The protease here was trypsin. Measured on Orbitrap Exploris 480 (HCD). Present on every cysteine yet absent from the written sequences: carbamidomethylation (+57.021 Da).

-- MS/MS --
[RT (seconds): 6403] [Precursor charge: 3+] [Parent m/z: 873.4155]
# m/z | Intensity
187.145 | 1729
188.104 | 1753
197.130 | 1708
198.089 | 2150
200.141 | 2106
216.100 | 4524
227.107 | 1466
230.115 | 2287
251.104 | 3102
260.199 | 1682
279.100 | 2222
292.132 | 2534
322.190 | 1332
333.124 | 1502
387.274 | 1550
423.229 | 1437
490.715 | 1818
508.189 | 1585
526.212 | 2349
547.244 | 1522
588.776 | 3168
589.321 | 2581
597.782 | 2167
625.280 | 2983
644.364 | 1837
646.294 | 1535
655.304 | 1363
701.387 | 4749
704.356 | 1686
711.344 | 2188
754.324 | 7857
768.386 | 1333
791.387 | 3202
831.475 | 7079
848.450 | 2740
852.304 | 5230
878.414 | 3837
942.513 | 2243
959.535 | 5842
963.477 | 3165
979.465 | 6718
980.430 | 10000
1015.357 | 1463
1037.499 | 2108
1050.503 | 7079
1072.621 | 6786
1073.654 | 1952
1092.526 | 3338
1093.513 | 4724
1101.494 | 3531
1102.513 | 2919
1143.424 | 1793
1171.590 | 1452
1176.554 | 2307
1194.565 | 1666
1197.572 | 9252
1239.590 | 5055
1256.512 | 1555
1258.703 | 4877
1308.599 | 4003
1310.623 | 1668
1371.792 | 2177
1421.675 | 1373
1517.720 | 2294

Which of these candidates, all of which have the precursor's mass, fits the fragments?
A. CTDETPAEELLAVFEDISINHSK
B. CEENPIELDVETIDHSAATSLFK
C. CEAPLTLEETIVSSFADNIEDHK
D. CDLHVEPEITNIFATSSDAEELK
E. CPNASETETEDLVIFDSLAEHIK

Answer: D (CDLHVEPEITNIFATSSDAEELK). The b and y ions that match come to 0 for A, 0 for B, 0 for C, 19 for D and 1 for E.

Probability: 99%
Assignments: 260.199: y2 | 589.321: y5 | 704.356: y6 | 791.387: y7 | 878.414: y8 | 979.465: y9 | 1050.503: y10 | 1197.572: y11 | 526.212: b4 | 625.280: b5 | 754.324: b6 | 980.430: b8 | 490.715: b8++ | 1093.513: b9 | 1194.565: b10 | 597.782: b10++ | 1308.599: b11 | 1421.675: b12 | 711.344: b12++ | 1176.554: b10-H2O | 588.776: b10-H2O++ | 646.294: b11-NH3++ | 188.104: internal TN-CO | 198.089: internal TN-H2O | 216.100: internal TN